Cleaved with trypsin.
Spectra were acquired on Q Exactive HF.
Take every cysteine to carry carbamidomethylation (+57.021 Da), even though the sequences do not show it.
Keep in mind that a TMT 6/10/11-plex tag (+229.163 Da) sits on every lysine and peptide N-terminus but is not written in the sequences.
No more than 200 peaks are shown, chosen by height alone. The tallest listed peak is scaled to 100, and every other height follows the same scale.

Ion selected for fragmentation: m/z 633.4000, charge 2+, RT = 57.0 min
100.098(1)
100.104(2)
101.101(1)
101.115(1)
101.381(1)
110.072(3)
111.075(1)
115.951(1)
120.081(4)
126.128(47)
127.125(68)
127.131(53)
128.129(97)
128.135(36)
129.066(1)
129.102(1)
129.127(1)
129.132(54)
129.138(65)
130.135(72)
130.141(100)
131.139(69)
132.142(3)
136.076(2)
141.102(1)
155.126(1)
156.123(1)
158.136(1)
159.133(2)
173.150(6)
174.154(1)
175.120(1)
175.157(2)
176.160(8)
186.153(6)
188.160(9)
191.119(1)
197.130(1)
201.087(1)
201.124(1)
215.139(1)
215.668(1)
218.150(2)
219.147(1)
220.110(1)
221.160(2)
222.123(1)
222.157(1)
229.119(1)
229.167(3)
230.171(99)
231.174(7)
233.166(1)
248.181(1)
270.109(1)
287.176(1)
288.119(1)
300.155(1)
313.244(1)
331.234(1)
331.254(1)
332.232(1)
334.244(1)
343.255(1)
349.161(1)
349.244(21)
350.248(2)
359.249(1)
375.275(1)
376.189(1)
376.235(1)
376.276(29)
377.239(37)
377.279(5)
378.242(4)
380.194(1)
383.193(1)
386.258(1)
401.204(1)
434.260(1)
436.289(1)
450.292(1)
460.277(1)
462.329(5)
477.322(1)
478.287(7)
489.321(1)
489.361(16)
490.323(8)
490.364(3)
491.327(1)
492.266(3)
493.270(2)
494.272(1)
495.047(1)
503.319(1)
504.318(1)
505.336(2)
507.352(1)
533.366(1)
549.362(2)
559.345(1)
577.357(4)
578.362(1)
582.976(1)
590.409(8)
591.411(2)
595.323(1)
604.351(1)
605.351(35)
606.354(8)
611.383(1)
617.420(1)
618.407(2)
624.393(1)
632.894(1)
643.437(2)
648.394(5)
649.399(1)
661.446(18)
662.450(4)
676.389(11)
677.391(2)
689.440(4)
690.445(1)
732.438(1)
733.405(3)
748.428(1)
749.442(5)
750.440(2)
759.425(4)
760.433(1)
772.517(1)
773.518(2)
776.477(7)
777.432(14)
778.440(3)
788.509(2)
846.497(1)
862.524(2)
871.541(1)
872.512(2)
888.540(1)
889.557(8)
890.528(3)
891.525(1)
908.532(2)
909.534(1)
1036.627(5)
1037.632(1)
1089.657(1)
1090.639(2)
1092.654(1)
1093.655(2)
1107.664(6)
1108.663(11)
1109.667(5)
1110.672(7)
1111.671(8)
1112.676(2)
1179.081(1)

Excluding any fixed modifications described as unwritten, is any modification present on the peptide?
No, none.

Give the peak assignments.
376.276 -> y1+ +K | 489.361 -> y2+ +L | 618.407 -> y3+ +E | 689.440 -> y4+ +A | 788.509 -> y5+ +V | 889.557 -> y6+ +T | 377.239 -> b1+ +F | 478.287 -> b2+ +T | 577.357 -> b3+ +V | 648.394 -> b4+ +A | 777.432 -> b5+ +E | 890.528 -> b6+ +L | 359.249 -> y1-NH3+ | 871.541 -> y6-H2O+ | 460.277 -> b2-H2O+ | 559.345 -> b3-H2O+ | 759.425 -> b5-H2O+ | 872.512 -> b6-H2O+ | 349.244 -> a1+ | 450.292 -> a2+ | 549.362 -> a3+ | 749.442 -> a5+ | 862.524 -> a6+ | 624.393 -> prec-H2O++ | 300.155 -> int(VAE) | 401.204 -> int(TVAE) | 120.081 -> imm. F | 230.171 -> whole tag | 126.128 -> reporter | 127.125 -> reporter | 127.131 -> reporter | 128.129 -> reporter | 128.135 -> reporter | 129.127 -> reporter | 129.132 -> reporter | 129.138 -> reporter | 130.135 -> reporter | 130.141 -> reporter | 131.139 -> reporter | 132.142 -> reporter isotope | 231.174 -> whole tag isotope | 350.248 -> a1+ isotope | 377.279 -> y1+ isotope | 378.242 -> b1+ isotope | 490.364 -> y2+ isotope | 578.362 -> b3+ isotope | 649.399 -> b4+ isotope | 690.445 -> y4+ isotope | 750.440 -> a5+ isotope | 760.433 -> b5-H2O+ isotope | 778.440 -> b5+ isotope | 891.525 -> b6+ isotope

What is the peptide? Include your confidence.
FTVAELK
Conf.: 0.99

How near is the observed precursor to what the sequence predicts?
The mass error is +4.6 ppm, as the calculated m/z is 633.3971.

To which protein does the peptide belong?
Splicing factor 3B subunit 2 (Sf3b2, Q3UJB0), residues 443 to 449.

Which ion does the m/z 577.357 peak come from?
For m/z 577.357, the assignment is b3+: the first 3 residues (FTV), charge 1+.

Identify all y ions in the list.
y1, y2, y3, y4, y5 and y6.